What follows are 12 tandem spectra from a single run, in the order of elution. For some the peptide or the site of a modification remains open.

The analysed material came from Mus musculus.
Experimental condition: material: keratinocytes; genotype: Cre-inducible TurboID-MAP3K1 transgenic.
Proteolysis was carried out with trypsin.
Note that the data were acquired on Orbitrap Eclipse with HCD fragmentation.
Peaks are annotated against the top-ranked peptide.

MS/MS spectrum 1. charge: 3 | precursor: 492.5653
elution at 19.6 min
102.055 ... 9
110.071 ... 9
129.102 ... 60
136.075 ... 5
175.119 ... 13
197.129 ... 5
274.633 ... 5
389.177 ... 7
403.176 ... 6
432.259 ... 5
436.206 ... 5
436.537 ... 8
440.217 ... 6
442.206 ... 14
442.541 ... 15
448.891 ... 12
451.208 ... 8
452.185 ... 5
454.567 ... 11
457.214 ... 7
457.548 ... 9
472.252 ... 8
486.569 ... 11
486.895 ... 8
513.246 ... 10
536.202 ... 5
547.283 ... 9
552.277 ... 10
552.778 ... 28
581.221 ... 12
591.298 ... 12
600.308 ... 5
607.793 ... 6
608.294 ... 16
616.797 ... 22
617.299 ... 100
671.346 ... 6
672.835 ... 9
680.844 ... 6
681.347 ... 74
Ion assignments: 175.12 [y1 +R], 472.25 [y4 +EAP], 600.31 [y5 +Q], 671.35 [y6 +A], 513.25 [y9^2+ +PPC(cam)], 591.30 [y10^2+ +R], 440.22 [y11^3+ +H], 451.21 [b3 +(fo)-EHR], 274.63 [b4^2+ +P], 403.18 [b6^2+ +PC(cam)], 486.57 [precursor-18^3+], 486.90 [precursor-17^3+], 102.06 [imm E], 110.07 [imm H]
Rank 1: (fo)-EHRPPC(cam)AQEAPR
Estimated probability: 0.75

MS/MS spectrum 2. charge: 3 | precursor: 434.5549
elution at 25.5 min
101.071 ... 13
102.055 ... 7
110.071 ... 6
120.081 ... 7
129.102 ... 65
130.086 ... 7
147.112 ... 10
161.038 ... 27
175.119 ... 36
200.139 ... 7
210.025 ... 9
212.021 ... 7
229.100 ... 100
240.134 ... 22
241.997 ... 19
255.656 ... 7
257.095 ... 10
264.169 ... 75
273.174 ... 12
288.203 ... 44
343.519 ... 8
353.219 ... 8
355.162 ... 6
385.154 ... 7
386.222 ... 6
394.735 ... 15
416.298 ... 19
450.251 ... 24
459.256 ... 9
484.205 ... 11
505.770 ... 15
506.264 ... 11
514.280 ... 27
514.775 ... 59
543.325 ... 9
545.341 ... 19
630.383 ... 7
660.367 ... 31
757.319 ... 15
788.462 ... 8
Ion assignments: 175.12 [y1 +R], 288.20 [y2 +L], 416.30 [y3 +K], 545.34 [y4 +E], 273.17 [y4^2+], 660.37 [y5 +D], 788.46 [y6 +K], 394.74 [y6^2+], 459.26 [y7^2+ +E], 514.78 [y8^2+ +Q(-nh3)], 343.52 [y8^3+], 385.15 [b3 +C(cam)IQ(-nh3)], 757.32 [b6 +EKD], 200.14 [y3-17^2+], 264.17 [y4-18^2+], 386.22 [y6-17^2+], 450.25 [y7-18^2+], 505.77 [y8-18^2+], 506.26 [y8-17^2+], 484.21 [Q(-nh3)EKD internal], 102.06 [imm E]
Rank 1: C(cam)IQ(-nh3)EKDEKLR
Estimated probability: 0.75

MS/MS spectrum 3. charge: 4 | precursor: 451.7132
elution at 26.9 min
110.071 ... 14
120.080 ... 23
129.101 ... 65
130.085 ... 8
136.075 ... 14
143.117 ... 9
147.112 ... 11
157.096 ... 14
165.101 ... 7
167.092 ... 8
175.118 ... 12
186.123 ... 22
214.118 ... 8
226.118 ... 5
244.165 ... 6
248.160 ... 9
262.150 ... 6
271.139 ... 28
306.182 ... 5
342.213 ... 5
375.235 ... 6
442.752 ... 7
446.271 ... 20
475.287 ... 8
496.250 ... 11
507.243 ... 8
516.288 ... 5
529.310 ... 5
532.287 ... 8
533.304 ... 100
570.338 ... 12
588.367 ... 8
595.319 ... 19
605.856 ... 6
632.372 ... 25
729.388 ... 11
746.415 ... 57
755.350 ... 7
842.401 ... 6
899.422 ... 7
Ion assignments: 147.11 [y1 +K], 507.24 [y5], 842.40 [y8 +PTH], 129.10 [y1-18], 130.09 [y1-17], 110.07 [imm H], 120.08 [imm F], 136.08 [imm Y]
Rank 1: (cam)-NTEFYHIPTHSDASK
Estimated probability: 0.15
Not ruled out: NTEFYHIPTH(cam)SDASK, 0.10; NTEFYH(cam)IPTHSDASK, 0.05
The site of the modification is ambiguous.

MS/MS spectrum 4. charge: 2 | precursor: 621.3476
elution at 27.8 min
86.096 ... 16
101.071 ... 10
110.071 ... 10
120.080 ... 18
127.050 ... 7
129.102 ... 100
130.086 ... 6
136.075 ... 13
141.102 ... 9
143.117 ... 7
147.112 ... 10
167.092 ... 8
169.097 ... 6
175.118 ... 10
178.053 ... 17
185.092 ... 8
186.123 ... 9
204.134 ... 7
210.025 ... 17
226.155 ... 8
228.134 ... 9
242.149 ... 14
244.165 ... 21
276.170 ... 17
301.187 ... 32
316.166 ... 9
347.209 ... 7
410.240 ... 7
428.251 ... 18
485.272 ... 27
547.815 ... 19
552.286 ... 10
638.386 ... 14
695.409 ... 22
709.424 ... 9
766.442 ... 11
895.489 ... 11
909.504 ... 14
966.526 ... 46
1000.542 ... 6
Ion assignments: 147.11 [y1 +K], 244.17 [y2 +P], 428.25 [y4 +PS], 638.39 [y6 +PL], 709.42 [y7 +A], 895.49 [y8 +E(cam)], 966.53 [y9 +A], 547.82 [y10^2+ +K], 276.17 [b2 +FK], 347.21 [b3 +A], 129.10 [y1-18], 130.09 [y1-17], 226.16 [y2-18], 410.24 [y4-18], 86.10 [imm L/I], 120.08 [imm F]
Rank 1: FKAE(cam)APLPSPK
Estimated probability: 0.70

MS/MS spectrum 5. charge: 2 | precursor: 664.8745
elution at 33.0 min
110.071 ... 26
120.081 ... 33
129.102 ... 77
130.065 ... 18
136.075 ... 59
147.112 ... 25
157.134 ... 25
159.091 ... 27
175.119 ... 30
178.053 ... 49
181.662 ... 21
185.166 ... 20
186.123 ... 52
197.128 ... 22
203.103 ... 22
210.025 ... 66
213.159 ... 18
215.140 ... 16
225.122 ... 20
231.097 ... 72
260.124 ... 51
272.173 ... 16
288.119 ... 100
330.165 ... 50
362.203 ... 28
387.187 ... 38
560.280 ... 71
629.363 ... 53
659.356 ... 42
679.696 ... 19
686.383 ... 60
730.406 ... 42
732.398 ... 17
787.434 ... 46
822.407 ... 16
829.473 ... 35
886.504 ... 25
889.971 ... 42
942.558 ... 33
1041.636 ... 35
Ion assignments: 147.11 [y1 +K], 629.36 [y7], 730.41 [y8 +T], 829.47 [y9 +V], 942.56 [y10 +L], 1041.64 [y11 +V], 288.12 [b2 +TE(cam)], 387.19 [b3 +V], 129.10 [y1-18], 260.12 [a2]
Rank 1: TE(cam)VLVTPAGVASK
Estimated probability: 0.60
Not ruled out: (cam)-TEVLVTPAGVASK, 0.15
The site of the modification is ambiguous.

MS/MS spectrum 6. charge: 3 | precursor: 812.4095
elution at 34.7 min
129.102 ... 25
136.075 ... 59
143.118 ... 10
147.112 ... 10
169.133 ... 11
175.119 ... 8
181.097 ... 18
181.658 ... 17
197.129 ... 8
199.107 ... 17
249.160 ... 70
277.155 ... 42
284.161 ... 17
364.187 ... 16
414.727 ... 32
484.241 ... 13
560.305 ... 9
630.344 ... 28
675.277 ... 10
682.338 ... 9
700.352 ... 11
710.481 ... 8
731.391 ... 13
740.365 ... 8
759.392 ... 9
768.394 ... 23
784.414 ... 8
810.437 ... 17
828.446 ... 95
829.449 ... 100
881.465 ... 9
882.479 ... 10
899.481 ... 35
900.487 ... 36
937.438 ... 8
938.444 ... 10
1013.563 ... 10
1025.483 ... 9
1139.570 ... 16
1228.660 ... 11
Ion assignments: 147.11 [y1 +K], 938.44 [y19^2+], 277.16 [b2 +YL], 364.19 [b3 +S], 560.31 [b5 +PV], 129.10 [y1-18], 630.34 [y6-18], 249.16 [a2], 284.16 [SPV internal], 136.08 [imm Y]
Rank 1: YLSPVSAE(cam)GAQGGTIAPMTGTIEK
Estimated probability: 0.20
Not ruled out: YLSPVSAEGAQGGTIAPMTGTIE(cam)K, 0.10; YLSPVSAEGAQGGTIAPM(cam)TGTIEK, 0.05
The site of the modification is ambiguous.

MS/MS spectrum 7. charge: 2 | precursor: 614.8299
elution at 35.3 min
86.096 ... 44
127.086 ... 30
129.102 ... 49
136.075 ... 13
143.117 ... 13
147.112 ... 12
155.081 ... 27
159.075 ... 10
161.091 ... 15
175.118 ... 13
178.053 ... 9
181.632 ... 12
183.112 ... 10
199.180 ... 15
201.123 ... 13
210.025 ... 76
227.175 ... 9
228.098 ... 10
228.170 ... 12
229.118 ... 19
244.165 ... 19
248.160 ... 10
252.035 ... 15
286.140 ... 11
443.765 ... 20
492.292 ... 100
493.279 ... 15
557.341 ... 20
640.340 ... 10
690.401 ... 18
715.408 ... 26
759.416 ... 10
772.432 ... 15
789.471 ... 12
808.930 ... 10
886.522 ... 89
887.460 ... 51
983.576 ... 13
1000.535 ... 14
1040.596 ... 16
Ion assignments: 175.12 [y1 +R], 557.34 [y5], 715.41 [y7 +SA], 887.46 [y8 +D(cam)], 1000.54 [y9 +I], 229.12 [b2 +LD], 201.12 [a2], 86.10 [imm L/I]
Rank 1: LDID(cam)SAPITAR
Estimated probability: 0.75

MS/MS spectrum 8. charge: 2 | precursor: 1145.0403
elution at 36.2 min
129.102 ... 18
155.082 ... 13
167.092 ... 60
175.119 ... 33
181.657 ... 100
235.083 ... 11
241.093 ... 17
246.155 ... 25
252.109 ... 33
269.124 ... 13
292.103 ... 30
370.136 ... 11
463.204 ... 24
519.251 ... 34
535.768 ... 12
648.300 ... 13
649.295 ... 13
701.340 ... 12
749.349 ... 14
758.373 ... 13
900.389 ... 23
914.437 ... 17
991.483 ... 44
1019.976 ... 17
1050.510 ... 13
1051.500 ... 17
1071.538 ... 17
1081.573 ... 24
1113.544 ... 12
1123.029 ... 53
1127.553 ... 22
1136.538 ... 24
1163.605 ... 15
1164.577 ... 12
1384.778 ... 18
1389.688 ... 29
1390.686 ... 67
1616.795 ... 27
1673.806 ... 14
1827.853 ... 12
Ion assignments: 175.12 [y1 +R], 246.16 [y2 +A], 519.25 [y5 +GSE], 648.30 [y6 +E], 749.35 [y7 +T], 1050.51 [y10 +STI], 1163.61 [y11 +L], 1389.69 [y13 +PE], 252.11 [b2 +H(cam)G], 463.20 [b5 +GPG], 900.39 [b10], 1827.85 [b19], 914.44 [b19^2+], 167.09 [a1], 1136.54 [precursor-17^2+], 269.12 [GGPG internal]
Rank 1: H(cam)GGPGPGGPEPELSTITEGSEAR
Estimated probability: 0.50
Not ruled out: (cam)-HGGPGPGGPEPELSTITEGSEAR, 0.15
The site of the modification is ambiguous.

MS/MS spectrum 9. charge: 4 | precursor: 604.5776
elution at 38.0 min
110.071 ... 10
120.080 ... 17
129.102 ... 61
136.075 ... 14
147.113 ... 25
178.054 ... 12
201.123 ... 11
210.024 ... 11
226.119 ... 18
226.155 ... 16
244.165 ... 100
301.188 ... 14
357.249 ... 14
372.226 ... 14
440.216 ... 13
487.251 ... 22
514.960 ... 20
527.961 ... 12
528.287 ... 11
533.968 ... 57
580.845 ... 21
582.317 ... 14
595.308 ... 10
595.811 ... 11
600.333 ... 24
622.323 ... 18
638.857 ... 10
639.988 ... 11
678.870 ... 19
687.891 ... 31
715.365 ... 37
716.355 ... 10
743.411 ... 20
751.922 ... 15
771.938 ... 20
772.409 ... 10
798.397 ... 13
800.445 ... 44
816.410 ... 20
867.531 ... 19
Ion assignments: 147.11 [y1 +K], 244.17 [y2 +P], 357.25 [y3 +I], 867.53 [y8], 580.85 [y10^2+ +VH(cam)], 687.89 [y12^2+ +VD], 751.92 [y13^2+ +Q], 800.45 [y14^2+ +P], 533.97 [y14^3+], 372.23 [b4], 487.25 [b5 +D], 600.33 [b6 +I], 715.37 [b7 +D], 816.41 [b8 +T], 129.10 [y1-18], 226.16 [y2-18], 743.41 [y13-17^2+], 582.32 [b6-18], 798.40 [b8-18], 226.12 [PQ internal], 440.22 [PQVD internal], 110.07 [imm H]
Rank 1: GSKVDIDTPQVDVH(cam)GPDLKIPK
Estimated probability: 0.45
Not ruled out: GSKVDIDTPQVDVHGPD(cam)LKIPK, 0.15; GSKVDIDTPQVD(cam)VHGPDLKIPK, 0.05; GSKVDIDTPQVDVHGPDLK(cam)IPK, 0.05
The site of the modification is ambiguous.

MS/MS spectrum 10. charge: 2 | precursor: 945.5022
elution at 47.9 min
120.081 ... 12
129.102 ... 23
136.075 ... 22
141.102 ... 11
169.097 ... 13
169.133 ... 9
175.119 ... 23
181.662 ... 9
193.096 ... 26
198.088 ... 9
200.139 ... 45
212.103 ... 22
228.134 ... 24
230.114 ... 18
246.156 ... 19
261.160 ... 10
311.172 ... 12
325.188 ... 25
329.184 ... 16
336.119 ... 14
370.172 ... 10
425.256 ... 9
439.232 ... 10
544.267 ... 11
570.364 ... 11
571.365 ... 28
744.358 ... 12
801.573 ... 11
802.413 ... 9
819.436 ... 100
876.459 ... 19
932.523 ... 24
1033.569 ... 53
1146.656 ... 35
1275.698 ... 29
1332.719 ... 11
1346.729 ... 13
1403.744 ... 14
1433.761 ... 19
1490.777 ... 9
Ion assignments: 175.12 [y1 +R], 246.16 [y2 +A], 819.44 [y7], 932.52 [y8 +I], 1033.57 [y9 +T], 1146.66 [y10 +I], 1275.70 [y11 +E], 1346.73 [y12 +A], 1433.76 [y13 +S], 228.13 [b2 +(cam)-AV], 329.18 [b3 +T], 544.27 [b5 +QS], 744.36 [b7 +AE], 802.41 [y7-17], 311.17 [b3-18], 439.23 [b4-18], 200.14 [a2], 212.10 [TQ-18 internal], 230.11 [TQ internal], 120.08 [imm F]
Rank 1: (cam)-AVTQSAEITIPVTFEAR
Estimated probability: 0.70

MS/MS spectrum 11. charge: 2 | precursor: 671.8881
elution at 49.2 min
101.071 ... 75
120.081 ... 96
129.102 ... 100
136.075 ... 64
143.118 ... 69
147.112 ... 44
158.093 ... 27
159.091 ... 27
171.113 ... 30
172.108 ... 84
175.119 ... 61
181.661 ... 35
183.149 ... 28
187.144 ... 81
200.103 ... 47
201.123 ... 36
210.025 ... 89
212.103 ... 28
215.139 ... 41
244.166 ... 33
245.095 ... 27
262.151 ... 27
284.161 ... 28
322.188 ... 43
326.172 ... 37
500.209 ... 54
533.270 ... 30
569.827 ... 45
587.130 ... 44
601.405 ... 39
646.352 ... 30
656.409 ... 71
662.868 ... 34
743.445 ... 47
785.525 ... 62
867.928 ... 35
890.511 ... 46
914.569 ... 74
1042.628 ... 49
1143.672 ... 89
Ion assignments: 175.12 [y1 +R], 262.15 [y2 +S], 601.41 [y5 +LLI], 785.53 [y7 +LA], 914.57 [y8 +E], 1042.63 [y9 +Q], 1143.67 [y10 +T], 200.10 [b2 +(cam)-AA], 158.09 [y1-17], 101.07 [a1], 172.11 [a2]
Rank 1: (cam)-AATQELALLISR
Estimated probability: 0.65

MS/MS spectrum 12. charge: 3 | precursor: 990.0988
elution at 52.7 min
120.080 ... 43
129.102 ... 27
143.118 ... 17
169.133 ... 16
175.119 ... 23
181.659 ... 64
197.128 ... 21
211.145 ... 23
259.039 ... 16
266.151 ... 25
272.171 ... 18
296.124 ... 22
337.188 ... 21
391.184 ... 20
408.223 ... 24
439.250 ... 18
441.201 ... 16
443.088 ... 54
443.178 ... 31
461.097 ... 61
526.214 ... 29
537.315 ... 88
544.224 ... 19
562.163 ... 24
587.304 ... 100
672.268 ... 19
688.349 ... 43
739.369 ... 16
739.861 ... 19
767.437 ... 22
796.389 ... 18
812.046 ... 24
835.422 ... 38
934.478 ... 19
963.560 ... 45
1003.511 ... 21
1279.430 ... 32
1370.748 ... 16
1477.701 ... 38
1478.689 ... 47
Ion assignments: 391.18 [y3 +EDK], 587.30 [y5 +PV], 688.35 [y6 +T], 835.42 [y7 +F], 934.48 [y8 +V], 1477.70 [y13], 739.37 [y13^2+], 259.04 [b2 +C(pyrocam)D], 461.10 [b4 +DS], 1279.43 [b14], 129.10 [y1-18], 443.09 [b4-18], 441.20 [PVED internal], 443.18 [PSEE internal], 544.22 [PSEET internal], 120.08 [imm F]
Rank 1: C(pyrocam)DDSFGGGGNSGNAVIPSEETVFTPVEDK
Estimated probability: 0.40